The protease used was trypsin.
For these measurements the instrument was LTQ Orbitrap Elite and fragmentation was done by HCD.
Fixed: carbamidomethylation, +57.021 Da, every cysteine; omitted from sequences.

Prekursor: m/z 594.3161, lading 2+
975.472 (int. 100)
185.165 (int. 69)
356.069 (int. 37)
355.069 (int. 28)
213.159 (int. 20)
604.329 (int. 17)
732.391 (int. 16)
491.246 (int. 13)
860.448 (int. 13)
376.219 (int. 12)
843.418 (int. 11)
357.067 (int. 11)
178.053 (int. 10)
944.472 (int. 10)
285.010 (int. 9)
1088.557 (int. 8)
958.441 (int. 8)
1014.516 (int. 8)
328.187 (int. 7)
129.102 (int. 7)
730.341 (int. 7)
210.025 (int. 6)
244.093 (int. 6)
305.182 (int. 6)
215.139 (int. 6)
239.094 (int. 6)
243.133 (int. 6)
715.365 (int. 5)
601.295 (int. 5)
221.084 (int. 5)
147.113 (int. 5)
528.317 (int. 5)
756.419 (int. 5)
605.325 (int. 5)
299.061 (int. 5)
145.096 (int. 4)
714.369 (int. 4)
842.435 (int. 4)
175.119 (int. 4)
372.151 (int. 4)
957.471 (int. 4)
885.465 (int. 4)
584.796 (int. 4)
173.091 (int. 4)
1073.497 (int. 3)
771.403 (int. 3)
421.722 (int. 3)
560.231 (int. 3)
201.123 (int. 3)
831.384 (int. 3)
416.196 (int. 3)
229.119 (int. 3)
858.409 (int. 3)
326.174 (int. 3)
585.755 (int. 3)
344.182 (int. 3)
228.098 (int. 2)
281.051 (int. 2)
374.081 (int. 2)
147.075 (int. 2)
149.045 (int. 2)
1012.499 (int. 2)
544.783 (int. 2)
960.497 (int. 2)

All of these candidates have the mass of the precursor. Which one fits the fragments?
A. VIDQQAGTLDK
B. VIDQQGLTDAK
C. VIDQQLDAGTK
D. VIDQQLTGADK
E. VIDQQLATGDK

Candidate C. Matches (b and y ions) = 9 for A, 9 for B, 12 for C, 10 for D and 10 for E.

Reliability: 99%
Fragment matches: 129.102 = y1-H2O | 147.113 = y1 | 185.165 = a2 | 201.123 = int ID-CO | 213.159 = b2 | 229.119 = int ID | 244.093 = int DQ | 305.182 = y3 | 328.187 = b3 | 372.151 = int DQQ | 376.219 = y4 | 421.722 = y8-H2O++ | 491.246 = y5 | 544.783 = y10++ | 604.329 = y6 | 715.365 = y7-NH3 | 732.391 = y7 | 842.435 = y8-H2O | 843.418 = y8-NH3 | 860.448 = y8 | 957.471 = y9-H2O | 958.441 = y9-NH3 | 975.472 = y9 | 1088.557 = y10